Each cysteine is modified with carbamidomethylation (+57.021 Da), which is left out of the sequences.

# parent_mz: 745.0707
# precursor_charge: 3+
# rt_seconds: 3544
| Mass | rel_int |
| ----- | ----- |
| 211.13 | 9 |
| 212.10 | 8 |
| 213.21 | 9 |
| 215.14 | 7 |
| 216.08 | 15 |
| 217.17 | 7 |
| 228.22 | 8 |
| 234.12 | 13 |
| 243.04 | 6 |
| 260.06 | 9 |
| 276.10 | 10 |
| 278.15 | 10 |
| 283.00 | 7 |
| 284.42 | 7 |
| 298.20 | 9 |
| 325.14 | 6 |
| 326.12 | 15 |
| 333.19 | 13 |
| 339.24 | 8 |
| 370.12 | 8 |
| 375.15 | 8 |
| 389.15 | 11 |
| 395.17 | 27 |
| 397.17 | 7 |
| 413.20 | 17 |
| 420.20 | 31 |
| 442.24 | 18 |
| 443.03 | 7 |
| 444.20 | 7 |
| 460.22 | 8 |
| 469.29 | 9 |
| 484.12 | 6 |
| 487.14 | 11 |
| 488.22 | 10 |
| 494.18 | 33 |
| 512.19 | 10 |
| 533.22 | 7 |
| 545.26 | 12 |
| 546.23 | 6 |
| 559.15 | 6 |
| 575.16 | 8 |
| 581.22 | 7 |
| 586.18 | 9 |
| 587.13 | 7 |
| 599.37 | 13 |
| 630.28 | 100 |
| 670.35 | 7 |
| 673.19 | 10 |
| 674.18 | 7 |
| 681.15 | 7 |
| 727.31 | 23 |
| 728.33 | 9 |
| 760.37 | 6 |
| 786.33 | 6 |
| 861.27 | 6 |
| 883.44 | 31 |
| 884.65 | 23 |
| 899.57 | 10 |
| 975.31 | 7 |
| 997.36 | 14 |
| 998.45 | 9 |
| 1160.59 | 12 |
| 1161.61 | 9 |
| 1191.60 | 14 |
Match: AASSAVVCDIVYNPIQTALLK (0.99)
Mods: only the fixed ones; Monoisotopic mass: 2232.1824 Da; Mass error: +3.5 ppm; Backbone bonds with an ion: 11 of 20; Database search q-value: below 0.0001; Protein match: Shikimate dehydrogenase (NADP(+)) (aroE, P54374); Protein positions: 210-230; Organism: Bacillus subtilis
Peak assignments: [(243.04, "y(2)-NH3"), (260.06, "y(2)"), (370.12, "b(5)-H2O"), (442.24, "y(8)²⁺"), (487.14, "b(6)"), (545.26, "y(5)"), (581.22, "y(10)²⁺"), (586.18, "b(7)"), (630.28, "y(11)²⁺"), (673.19, "y(6)"), (786.33, "y(7)"), (861.27, "b(9)"), (883.44, "y(8)"), (997.36, "y(9)"), (998.45, "y(9) 13C"), (1160.59, "y(10)"), (1161.61, "y(10) 13C")]

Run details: The sample was sourced from Bacillus subtilis subsp. subtilis NCIB 3610 = ATCC 6051 = DSM 10. Sample conditions: strain: NCIB 3610; material: pellicle biofilm cells; time: 28 h. Protease for the digest: trypsin. Which fragmentation method? HCD. The fragment scans are low resolution (about ±0.5 m/z).